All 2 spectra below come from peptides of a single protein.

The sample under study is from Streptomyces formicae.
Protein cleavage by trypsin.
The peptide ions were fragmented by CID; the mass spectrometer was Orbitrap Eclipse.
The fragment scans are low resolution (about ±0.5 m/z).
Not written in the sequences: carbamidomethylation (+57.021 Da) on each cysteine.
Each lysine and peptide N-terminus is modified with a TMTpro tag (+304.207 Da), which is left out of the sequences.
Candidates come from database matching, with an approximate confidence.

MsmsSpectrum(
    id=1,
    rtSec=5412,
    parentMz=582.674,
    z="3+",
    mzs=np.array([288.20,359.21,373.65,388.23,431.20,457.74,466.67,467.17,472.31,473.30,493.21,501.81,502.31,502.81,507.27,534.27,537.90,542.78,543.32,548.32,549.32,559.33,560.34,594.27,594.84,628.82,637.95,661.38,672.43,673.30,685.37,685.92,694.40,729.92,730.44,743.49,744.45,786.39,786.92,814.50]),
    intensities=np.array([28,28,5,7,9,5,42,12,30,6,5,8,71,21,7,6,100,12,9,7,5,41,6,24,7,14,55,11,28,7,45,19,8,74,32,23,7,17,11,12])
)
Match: AVAEADAAALSLALR 99%
Peak labels: 288.20: y2 | 359.21: y3 | 431.20: b6²⁺ | 457.74: b7-H2O²⁺ | 466.67: b7²⁺ | 472.31: y4 | 473.30: y4 13C | 493.21: b8-H2O²⁺ | 502.31: b8²⁺ | 537.90: b9²⁺ | 559.33: y5 | 560.34: y5 13C | 594.27: b10²⁺ | 628.82: b11-H2O²⁺ | 637.95: b11²⁺ | 672.43: y6 | 673.30: y6 13C | 685.92: y14²⁺ | 694.40: b12²⁺ | 729.92: b13²⁺ | 743.49: y7 | 744.45: y7 13C | 786.39: b14²⁺ | 814.50: y8

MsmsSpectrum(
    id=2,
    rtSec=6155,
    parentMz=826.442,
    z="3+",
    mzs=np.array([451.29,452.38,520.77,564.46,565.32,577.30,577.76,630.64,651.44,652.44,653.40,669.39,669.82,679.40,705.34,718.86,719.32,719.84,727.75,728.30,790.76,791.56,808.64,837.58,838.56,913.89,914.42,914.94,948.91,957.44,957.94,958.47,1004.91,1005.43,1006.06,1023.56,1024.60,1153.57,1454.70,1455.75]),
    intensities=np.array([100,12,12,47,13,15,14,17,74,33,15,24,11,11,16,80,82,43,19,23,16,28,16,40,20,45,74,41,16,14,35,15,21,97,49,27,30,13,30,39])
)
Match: TMNPEYIDSVWWSLK 99%
Peak labels: 451.29: y1 | 452.38: y1 13C | 520.77: b6²⁺ | 564.46: y2 | 565.32: y2 13C | 577.30: b7²⁺ | 651.44: y3 | 652.44: y3 13C | 669.39: b9-H2O²⁺ | 719.32: y9²⁺ | 728.30: b10²⁺ | 837.58: y4 | 838.56: y4 13C | 913.89: b12²⁺ or y12²⁺ | 948.91: b13-H2O²⁺ or b13-NH3²⁺ | 957.94: b13²⁺ | 1004.91: b14-H2O²⁺ | 1023.56: y5 | 1153.57: b7 | 1454.70: b10

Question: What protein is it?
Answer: Isoleucine--tRNA ligase (ileS, A0A291Q6K4).

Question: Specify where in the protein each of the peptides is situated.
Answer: TMNPEYIDSVWWSLK (152-166), AVAEADAAALSLALR (893-907).

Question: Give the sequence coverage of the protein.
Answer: Covered residues: 30/1043 (3%).